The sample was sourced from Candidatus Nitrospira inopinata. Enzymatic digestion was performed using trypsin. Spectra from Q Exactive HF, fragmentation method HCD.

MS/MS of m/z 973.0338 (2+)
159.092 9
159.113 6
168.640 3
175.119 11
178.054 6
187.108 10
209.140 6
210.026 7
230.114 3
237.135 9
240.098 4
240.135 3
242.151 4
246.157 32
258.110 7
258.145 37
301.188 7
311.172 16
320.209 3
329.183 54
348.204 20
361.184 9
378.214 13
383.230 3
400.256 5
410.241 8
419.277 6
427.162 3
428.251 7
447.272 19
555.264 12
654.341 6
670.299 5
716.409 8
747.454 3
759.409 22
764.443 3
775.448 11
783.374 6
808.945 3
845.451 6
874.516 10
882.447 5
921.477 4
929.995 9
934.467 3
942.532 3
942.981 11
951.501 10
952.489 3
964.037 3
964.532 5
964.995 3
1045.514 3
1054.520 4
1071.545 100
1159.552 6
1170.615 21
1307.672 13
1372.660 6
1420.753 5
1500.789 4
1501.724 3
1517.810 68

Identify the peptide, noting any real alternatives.
SVAAVPLHVPEEGLGVNTR
Probability: 99%

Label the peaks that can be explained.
[(1071.545, "y10"), (1517.810, "y14"), (329.183, "b4"), (258.145, "b3"), (759.409, "y14²⁺"), (1170.615, "y11"), (348.204, "internal PLH"), (447.272, "internal VPLH"), (311.172, "b4-H2O"), (1307.672, "y12"), (775.448, "b8"), (175.119, "y1"), (187.108, "b2"), (874.516, "b9"), (237.135, "internal HV"), (716.409, "y7"), (410.241, "b5-H2O"), (301.188, "a4"), (428.251, "b5"), (209.140, "internal HV-CO"), (845.451, "y8"), (159.113, "a2"), (654.341, "y12²⁺"), (1420.753, "y13"), (400.256, "a5"), (1054.520, "y10-NH3"), (242.151, "internal VAA"), (1500.789, "y14-NH3"), (747.454, "a8"), (240.135, "b3-H2O"), (808.945, "y15²⁺")]

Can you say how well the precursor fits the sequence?
Theoretical m/z = 973.0287, thus error = +5.2 ppm.